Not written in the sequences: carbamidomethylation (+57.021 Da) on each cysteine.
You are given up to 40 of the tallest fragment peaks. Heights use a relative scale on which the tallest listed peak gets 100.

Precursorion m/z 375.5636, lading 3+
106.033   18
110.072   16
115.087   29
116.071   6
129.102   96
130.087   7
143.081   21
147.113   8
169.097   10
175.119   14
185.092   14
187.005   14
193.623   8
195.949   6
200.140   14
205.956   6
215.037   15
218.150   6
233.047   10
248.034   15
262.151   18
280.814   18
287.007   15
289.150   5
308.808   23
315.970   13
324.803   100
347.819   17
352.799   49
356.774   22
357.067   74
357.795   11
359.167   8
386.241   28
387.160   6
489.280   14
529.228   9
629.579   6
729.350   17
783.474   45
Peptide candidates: {"AAAKPATKPAAK": "strong, 90%"}
PTMs: none | Elemental formula: C50H89N15O14 | Calculated monoisotopic mass: 1123.6713 Da | Mass error: -2.1 ppm | Bond coverage: 5 of 11 | Order not fixed by the main ion series: A3-K4, P5-K8, P9-A10
Ions assigned: {"y1-H2O": 129.102, "y8": 783.474, "a2": 115.087, "y4": 386.241, "b2": 143.081, "y2-H2O": 200.140, "y1": 147.113, "y4++": 193.623, "y1-NH3": 130.087, "y2": 218.150}

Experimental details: The proteins had been digested by trypsin. Run on Orbitrap Fusion. Fragments with a clear isotope pattern were recalculated as singly charged ions.